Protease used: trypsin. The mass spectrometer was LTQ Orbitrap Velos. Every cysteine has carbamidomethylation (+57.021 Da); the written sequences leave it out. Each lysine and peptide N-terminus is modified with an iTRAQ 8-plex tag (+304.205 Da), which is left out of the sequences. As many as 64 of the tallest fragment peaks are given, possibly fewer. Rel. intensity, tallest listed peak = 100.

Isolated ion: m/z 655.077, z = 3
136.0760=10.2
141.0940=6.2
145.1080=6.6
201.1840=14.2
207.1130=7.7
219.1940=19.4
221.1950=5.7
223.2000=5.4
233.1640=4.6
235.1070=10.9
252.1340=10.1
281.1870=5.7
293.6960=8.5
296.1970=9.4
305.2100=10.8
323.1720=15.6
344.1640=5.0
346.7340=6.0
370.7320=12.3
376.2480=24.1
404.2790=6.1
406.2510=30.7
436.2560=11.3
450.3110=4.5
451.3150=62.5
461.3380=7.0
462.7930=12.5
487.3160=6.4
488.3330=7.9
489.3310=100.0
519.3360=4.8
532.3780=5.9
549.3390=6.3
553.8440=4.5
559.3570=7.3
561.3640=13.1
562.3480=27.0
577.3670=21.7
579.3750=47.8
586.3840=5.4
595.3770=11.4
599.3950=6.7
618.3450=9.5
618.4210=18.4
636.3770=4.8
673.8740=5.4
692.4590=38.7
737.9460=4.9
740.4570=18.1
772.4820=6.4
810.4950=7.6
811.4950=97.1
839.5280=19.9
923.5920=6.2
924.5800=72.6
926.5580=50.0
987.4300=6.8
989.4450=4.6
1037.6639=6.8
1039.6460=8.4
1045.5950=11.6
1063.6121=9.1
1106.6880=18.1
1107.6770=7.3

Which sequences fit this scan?
ALPPGALISFLQK
Estimated confidence: near certain, 99%

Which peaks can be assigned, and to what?
451.3150 y1
579.3750 y2
692.4590 y3
346.7340 y3++
839.5280 y4
926.5580 y5
1039.6460 y6
737.9460 y11++
376.2480 b1
489.3310 b2
586.3840 b3
740.4570 b5
811.4950 b6
924.5800 b7
1037.6639 b8
561.3640 y2-H2O
562.3480 y2-NH3
1106.6880 b9-H2O
461.3380 a2
207.1130 internal-SF-CO
235.1070 internal-SF
252.1340 internal-PPG
323.1720 internal-PPGA
436.2560 internal-PPGAL
549.3390 internal-PPGALI
305.2100 whole tag

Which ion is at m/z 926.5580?
It is y5 at m/z 926.5580: the last 5 residues (SFLQK), charge 1+.

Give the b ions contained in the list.
b1, b2, b3, b5, b6, b7 and b8.

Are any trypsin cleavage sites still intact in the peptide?
None.